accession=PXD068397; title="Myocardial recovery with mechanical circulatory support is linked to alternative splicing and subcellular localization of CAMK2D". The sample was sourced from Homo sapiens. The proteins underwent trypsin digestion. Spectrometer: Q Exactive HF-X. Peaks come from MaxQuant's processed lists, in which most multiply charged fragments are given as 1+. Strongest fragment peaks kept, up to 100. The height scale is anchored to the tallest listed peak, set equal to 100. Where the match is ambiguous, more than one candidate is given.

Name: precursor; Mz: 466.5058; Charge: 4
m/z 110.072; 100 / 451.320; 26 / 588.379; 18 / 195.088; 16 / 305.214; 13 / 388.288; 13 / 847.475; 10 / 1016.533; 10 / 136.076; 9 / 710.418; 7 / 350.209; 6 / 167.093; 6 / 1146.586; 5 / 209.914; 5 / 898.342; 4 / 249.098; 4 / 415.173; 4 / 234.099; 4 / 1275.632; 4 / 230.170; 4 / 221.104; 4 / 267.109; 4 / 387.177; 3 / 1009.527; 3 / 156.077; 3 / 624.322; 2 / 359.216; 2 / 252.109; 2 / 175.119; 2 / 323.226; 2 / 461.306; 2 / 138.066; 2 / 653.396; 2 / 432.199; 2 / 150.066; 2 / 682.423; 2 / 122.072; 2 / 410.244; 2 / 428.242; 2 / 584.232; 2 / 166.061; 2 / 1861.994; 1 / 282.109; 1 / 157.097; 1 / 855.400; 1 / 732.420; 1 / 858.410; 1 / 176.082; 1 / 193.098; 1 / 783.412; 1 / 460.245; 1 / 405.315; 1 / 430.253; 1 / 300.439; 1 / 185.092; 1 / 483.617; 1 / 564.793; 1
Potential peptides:
1) HGGYK[+304.2071]PSDEHK[+304.2071], secure
PTMs: a TMTpro tag on K5 and a TMTpro tag on K11
Elemental formula: C70[13C]14H129N19[15N]4O24
Precursor error: +0.5 ppm
Matched intensity: 79%
Bonds covered: 8 of 10
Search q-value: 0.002
Order not shown by the fragments: H1-G2, S7-D8
Explained peaks: 451.320 -> y1 +K[+304.2071]; 588.379 -> y2 +H; 359.216 -> y3++ +E; 460.245 -> y5++ +SD; 1016.533 -> y6 +P; 483.617 -> y7+++ +K[+304.2071]; 195.088 -> b2 +HG; 252.109 -> b3 +G; 415.173 -> b4 +Y; 847.475 -> b5 +K[+304.2071]; 1146.586 -> b8 +PSD; 1275.632 -> b9 +E; 350.209 -> y3-H2O++; 234.099 -> b3-H2O; 564.793 -> b8-H2O++; 167.093 -> a2; 387.177 -> a4; 157.097 -> int PS-CO; 185.092 -> int PS; 249.098 -> int EH-H2O; 267.109 -> int EH; 653.396 -> int GYK[+304.2071]; 710.418 -> int GGYK[+304.2071]; 732.420 -> int K[+304.2071]PSD; 110.072 -> imm. H; 136.076 -> imm. Y; 305.214 -> tag ion